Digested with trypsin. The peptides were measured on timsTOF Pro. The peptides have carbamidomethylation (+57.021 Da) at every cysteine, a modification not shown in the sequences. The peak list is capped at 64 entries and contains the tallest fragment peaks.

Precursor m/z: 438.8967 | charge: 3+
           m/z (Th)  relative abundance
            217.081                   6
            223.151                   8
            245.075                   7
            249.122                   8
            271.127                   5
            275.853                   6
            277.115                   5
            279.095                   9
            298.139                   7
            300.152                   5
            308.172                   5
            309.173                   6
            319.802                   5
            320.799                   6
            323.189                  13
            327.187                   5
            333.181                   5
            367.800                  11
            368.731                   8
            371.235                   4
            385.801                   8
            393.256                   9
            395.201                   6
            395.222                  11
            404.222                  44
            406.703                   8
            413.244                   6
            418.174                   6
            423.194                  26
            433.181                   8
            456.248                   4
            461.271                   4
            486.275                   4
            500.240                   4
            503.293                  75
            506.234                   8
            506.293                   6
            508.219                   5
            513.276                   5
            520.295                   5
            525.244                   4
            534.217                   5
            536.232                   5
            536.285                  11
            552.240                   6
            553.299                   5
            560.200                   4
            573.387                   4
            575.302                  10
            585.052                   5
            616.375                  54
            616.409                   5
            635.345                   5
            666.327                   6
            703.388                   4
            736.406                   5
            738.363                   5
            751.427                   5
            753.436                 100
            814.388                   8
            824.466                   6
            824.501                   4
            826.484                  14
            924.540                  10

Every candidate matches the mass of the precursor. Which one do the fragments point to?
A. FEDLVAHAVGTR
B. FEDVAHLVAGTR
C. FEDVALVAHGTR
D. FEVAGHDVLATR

B
Per candidate, the matched b and y ions number 3 for A, 7 for B, 3 for C and 1 for D.

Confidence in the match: 0.99
Matched peaks: y4+ 404.222; y5+ 503.293; y6+ 616.375; y7+ 753.436; y8+ 824.466; b2+ 277.115; b7++ 406.703; y5-NH3+ 486.275; y7-NH3+ 736.406; y11-H2O++ 575.302; a2+ 249.122; ED-CO internal 217.081; ED internal 245.075; VAH internal 308.172; DVAH internal 423.194